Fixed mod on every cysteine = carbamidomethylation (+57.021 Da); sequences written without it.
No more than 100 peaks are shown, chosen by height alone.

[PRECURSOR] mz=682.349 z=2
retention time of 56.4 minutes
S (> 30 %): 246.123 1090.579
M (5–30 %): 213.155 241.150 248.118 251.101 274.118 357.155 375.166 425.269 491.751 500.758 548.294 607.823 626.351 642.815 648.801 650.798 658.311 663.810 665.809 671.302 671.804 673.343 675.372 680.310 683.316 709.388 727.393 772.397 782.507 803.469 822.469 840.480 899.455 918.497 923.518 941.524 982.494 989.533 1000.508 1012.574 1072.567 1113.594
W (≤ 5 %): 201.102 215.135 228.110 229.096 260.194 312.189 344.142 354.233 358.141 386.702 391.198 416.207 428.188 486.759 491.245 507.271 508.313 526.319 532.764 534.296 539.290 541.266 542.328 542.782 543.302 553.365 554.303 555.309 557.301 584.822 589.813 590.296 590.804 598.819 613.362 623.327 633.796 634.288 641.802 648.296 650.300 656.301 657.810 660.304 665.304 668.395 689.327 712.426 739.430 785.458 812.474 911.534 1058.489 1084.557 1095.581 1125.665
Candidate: CITADKPLTLTM
Confidence: very strong, 99%
Modified residues: only the fixed ones; Monoisotopic mass: 1362.6887 Da; Matched intensity: 51%; Cleavages seen: 9 of 11; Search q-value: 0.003; From protein: Phage particle protein (gp38, A9J7C7); Taxon: Pseudomonas phage; Measured neutral mass: 1362.683 Da; Peptide ends: one end was not made by the enzyme; Order not fixed by the main ion series: C1-I2, P7-L8
Interpreted peaks:
246.12 a2
251.10 y2
274.12 b2
312.19 int(PLT)
357.16 b3-H2O
375.17 b3
428.19 b4-H2O
486.76 y9-NH3++
491.75 b9-H2O++
500.76 b9++
526.32 int(PLTLT)
548.29 b10-H2O++
557.30 b10++
598.82 b11-H2O++
607.82 b11++
673.34 precursor-H2O++
675.37 y6
689.33 b6
785.46 y7-H2O
803.47 y7
899.46 b8
918.50 y8
982.49 b9-H2O
989.53 y9
1000.51 b9
1072.57 y10-H2O
1090.58 y10
1095.58 b10-H2O
1113.59 b10

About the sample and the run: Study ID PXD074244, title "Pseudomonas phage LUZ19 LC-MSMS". Sample source (organism): Pseudomonas phage LUZ19. The digest was prepared with trypsin. The instrument was impact II.